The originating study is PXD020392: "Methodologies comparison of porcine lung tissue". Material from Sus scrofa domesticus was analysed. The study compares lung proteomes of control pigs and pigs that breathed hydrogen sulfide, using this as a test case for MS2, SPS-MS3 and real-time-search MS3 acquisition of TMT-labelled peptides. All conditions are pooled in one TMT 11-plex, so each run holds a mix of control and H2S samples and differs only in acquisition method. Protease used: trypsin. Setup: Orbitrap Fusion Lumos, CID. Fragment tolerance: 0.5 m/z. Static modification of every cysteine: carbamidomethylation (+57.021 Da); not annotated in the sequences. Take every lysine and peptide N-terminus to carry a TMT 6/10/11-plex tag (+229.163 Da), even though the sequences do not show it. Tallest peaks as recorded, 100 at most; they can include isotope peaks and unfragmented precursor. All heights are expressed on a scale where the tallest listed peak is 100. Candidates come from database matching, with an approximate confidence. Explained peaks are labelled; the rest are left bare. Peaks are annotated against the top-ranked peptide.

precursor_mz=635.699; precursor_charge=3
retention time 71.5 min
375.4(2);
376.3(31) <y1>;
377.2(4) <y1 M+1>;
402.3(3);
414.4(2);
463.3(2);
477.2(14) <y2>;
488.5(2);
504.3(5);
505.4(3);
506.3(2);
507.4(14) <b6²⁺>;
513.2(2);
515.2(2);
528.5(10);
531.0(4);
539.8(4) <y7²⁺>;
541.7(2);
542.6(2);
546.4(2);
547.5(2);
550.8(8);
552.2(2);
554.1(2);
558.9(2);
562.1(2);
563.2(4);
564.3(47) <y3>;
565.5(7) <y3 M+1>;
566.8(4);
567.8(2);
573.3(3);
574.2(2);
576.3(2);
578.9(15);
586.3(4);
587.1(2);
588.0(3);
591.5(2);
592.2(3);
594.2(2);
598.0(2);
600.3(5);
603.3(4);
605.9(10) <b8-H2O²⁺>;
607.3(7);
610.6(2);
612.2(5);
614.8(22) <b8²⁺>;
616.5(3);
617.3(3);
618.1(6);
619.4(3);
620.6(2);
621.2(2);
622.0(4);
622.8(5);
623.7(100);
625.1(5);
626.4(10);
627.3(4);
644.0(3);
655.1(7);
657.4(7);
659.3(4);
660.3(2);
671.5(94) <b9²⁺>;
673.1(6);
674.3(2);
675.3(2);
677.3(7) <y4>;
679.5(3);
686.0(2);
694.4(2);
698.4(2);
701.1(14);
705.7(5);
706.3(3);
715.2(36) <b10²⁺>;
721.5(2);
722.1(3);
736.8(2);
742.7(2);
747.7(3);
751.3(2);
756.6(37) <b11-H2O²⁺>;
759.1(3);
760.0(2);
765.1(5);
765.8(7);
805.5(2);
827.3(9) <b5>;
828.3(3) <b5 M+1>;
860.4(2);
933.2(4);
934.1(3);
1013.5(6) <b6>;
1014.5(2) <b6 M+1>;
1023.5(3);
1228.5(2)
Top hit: LQNEIWSQISTK (90%)
Backbone bonds with an ion: 6 of 11
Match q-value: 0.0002
Measured neutral mass: 1904.075 Da
Order not shown by the fragments: L1-I5, S7-Q8